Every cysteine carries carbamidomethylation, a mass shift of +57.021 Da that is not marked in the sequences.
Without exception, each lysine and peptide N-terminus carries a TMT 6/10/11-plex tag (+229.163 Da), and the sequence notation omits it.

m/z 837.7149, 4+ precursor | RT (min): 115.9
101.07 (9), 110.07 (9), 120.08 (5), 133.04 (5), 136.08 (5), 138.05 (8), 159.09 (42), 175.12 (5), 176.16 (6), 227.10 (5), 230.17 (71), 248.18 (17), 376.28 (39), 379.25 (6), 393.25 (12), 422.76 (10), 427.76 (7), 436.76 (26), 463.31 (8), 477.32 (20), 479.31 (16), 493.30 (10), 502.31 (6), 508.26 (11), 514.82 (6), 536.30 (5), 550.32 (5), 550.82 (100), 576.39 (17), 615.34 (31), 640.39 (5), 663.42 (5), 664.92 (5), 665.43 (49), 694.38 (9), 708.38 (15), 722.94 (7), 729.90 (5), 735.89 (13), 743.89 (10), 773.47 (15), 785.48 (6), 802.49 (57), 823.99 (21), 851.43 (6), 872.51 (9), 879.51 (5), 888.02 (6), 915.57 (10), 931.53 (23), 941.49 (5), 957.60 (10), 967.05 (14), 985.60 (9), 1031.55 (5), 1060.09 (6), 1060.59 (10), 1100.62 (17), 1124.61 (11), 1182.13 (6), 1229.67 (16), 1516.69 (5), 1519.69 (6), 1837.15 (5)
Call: RSALQSIN(deam)EWASQTTDGKLPEVTK (confidence 99%)
PTMs: deamidation on N8
Monoisotopic mass: 3346.8341 Da
Mass error: -1.1 ppm
Share of listed intensity explained: 78%
Source protein: Serpin H1 (Serpinh1, P19324)
Order not fixed by the main ion series: R1-Q5, G17-K18, P20-E21
Annotation:
| m/z | ion |
|---|---|
| 101.07 | Q immonium |
| 159.09 | W immonium |
| 227.10 | int(PE) |
| 230.17 | whole tag |
| 376.28 | y1 |
| 393.25 | b5^2 |
| 427.76 | b6-18^2 |
| 436.76 | b6^2 |
| 477.32 | y2 |
| 493.30 | b7^2 |
| 550.82 | b8^2 |
| 576.39 | y3 |
| 615.34 | b9^2 |
| 640.39 | b4-17 |
| 665.43 | y8^2 |
| 708.38 | b10^2 |
| 722.94 | y9^2 |
| 743.89 | b11^2 |
| 773.47 | y10^2 |
| 785.48 | b5 |
| 802.49 | y5 |
| 823.99 | y11^2 |
| 872.51 | b6 |
| 879.51 | y12-17^2 |
| 888.02 | y12^2 |
| 915.57 | y6 |
| 931.53 | y13^2 |
| 957.60 | a7 |
| 967.05 | y14^2 |
| 985.60 | b7 |
| 1060.09 | y15^2 |
| 1060.59 | y15^2+i |
| 1100.62 | b8 |
| 1124.61 | y16^2 |
| 1182.13 | y17^2 |
| 1229.67 | b9 |

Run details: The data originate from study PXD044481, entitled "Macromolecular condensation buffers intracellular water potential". The sample was taken from Mus musculus. Recorded for this sample: material: primary lung fibroblasts; tmt channels: control, hypoosmotic, hyperosmotic, low temperature, high temperature (duplicates) mixed in one run. The protease used was trypsin. MS instrument: Q Exactive | fragmentation: HCD.